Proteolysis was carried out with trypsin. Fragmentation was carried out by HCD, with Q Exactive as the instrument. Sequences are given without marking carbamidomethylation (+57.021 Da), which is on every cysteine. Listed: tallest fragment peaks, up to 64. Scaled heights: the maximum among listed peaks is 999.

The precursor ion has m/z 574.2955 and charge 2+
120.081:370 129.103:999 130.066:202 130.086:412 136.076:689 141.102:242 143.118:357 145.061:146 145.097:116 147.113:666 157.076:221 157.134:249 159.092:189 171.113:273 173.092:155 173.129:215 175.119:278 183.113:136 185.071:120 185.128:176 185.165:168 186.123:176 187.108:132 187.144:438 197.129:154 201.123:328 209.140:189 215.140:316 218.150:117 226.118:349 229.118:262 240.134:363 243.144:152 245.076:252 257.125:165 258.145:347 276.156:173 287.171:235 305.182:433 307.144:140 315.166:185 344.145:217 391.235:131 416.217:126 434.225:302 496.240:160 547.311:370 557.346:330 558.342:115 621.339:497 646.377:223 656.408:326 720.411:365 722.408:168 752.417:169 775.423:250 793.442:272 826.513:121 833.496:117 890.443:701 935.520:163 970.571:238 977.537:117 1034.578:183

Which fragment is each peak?
147.113	y1 +K
218.150	y2 +A
305.182	y3 +S
434.225	y4 +E
547.311	y5 +I
646.377	y6 +V
775.423	y7 +E
890.443	y8 +D
145.061	b2 +GS
258.145	b3 +I
129.103	y1-H2O
130.086	y1-NH3
201.123	y2-NH3
287.171	y3-H2O
416.217	y4-H2O
240.134	b3-H2O
344.145	internal DEV

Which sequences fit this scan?
GSIDEVIESAK
Conf.: confident

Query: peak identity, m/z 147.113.
The m/z 147.113 peak is y1, meaning the last residue (K), charge 1+.

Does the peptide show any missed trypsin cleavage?
Count: 0.

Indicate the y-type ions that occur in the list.
y1, y2, y3, y4, y5, y6, y7 and y8.

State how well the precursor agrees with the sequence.
The error is -0.3 ppm relative to the theoretical m/z of 574.2957.